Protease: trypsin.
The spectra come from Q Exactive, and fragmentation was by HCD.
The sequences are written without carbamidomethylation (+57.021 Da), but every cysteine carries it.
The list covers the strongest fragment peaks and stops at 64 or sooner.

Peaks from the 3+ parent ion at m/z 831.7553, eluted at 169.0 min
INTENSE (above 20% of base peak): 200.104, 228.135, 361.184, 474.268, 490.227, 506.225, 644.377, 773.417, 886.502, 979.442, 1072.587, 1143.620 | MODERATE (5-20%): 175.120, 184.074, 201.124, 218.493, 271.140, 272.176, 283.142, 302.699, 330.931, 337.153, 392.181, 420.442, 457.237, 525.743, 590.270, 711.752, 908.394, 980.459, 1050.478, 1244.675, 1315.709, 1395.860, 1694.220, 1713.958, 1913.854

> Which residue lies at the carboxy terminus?
Arginine, i.e. R.

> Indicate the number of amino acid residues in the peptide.
Number of residues: 23.

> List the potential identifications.
DAKYDSDLAAQATAWIEGILGER 99%

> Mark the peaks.
175.120 = y1 | 200.104 = int AQ | 271.140 = int AAQ | 361.184 = y3 | 457.237 = y4-NH3 | 474.268 = y4 | 490.227 = b9++ | 525.743 = b10++ | 644.377 = y6 | 773.417 = y7 | 886.502 = y8 | 908.394 = b8 | 979.442 = b9 | 1050.478 = b10 | 1072.587 = y9 | 1143.620 = y10 | 1244.675 = y11 | 1315.709 = y12

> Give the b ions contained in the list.
b8, b9 and b10.